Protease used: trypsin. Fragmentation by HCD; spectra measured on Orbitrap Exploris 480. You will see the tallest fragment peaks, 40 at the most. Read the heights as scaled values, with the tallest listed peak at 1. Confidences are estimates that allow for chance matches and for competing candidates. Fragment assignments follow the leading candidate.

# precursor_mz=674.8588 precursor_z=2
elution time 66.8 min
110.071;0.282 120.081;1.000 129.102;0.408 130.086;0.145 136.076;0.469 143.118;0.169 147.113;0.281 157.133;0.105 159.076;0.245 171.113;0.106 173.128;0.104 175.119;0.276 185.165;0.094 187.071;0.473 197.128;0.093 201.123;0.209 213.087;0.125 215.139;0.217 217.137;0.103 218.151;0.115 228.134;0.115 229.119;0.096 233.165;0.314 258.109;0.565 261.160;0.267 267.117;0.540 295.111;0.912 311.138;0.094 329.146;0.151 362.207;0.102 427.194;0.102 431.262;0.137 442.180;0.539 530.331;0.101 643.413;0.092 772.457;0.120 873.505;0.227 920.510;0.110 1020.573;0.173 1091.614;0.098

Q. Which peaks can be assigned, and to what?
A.
ion	m/z
y1	147.113
y2	218.151
y4	431.262
y5	530.331
y6	643.413
y7	772.457
y8	873.505
y9	1020.573
y10	1091.614
b2	187.071
b3	258.109
b4	329.146
y1-H2O	129.102
y1-NH3	130.086
y2-NH3	201.123
b4-H2O	311.138
a2	159.076
int VA-CO	143.118
int VA	171.113
F immonium	120.081

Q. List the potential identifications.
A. {"DAAAFTELVNVAK": 0.99}

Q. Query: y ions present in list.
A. y1, y2, y4, y5, y6, y7, y8, y9 and y10.